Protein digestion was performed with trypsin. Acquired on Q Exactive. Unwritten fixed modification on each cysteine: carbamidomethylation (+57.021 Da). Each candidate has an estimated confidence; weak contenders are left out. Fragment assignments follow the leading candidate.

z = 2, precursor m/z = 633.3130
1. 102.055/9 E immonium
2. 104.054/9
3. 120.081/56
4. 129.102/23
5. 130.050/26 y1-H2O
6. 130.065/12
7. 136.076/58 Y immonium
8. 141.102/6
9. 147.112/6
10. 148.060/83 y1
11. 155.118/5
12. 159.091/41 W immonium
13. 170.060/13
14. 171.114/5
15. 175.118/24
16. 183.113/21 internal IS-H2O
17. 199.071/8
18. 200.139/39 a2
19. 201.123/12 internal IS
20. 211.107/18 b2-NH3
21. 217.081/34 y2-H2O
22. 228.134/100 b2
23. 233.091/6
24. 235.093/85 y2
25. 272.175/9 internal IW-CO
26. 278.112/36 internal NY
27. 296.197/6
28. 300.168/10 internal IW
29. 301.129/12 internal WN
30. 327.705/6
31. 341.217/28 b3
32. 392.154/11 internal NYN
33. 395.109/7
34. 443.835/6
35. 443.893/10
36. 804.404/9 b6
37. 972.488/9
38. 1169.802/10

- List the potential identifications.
  LNIWNYNISE
Match probability: 0.99

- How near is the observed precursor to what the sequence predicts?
  With a calculated m/z of 633.3117, the error comes to +2.1 ppm.

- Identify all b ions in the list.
  b2, b3 and b6.

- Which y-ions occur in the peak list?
  y1 and y2.